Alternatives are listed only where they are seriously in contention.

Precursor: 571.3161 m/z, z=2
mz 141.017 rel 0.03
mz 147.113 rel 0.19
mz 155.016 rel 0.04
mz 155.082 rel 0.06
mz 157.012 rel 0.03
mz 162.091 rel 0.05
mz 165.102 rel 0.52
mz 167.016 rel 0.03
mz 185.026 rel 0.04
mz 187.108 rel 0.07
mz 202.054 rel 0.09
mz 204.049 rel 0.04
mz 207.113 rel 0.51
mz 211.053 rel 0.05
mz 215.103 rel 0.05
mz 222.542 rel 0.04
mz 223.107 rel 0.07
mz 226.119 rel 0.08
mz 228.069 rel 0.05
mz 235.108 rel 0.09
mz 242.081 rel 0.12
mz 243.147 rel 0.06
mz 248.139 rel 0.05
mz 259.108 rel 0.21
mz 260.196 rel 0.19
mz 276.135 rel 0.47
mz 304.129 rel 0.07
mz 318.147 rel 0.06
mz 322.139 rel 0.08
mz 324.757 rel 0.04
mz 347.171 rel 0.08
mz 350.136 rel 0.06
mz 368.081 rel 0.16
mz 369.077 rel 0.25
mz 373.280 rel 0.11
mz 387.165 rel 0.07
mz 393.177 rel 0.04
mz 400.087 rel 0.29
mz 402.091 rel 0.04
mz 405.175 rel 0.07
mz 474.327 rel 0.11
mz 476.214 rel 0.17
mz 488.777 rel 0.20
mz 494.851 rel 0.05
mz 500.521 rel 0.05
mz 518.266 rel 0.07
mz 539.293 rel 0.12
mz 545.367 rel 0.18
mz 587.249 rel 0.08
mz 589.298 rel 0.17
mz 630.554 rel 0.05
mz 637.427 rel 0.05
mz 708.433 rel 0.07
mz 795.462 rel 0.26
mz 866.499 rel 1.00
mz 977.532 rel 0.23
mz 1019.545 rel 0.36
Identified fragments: 147.11 is y1, 260.20 is y2, 373.28 is y3, 474.33 is y4, 545.37 is y5, 708.43 is y6, 795.46 is y7, 866.50 is y8, 276.14 is b2, 347.17 is b3, 977.53 is y9-NH3, 488.78 is y9-H2O²⁺, 259.11 is b2-NH3, 248.14 is a2, 207.11 is internal YA-CO, 235.11 is internal YA, 304.13 is internal ASY-H2O, 322.14 is internal ASY, 393.18 is internal ASYA
Best hit: FQASYATILK (0.99)
Molecular formula: C54H84N12O15
Precursor error: -0.2 ppm
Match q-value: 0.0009
From protein: Signal recognition particle 14 kDa protein (SRP14, O04421)
Residues: 78-87
Species: Arabidopsis thaliana
Neutral mass: 1140.618 Da

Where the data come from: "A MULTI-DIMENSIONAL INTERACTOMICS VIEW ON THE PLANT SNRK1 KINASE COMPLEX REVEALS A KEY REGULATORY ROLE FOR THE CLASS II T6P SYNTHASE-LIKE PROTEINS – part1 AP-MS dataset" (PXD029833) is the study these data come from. Taxonomy: Arabidopsis thaliana. The study maps the protein interaction landscape of the plant SnRK1 kinase complex in Arabidopsis. This part holds affinity purification–mass spectrometry runs of GSrhino-tagged SnRK1 subunits and interactors, expressed in cell cultures or seedlings, with some experiments using DSP cross-linking or digitonin. Digestion was done with trypsin.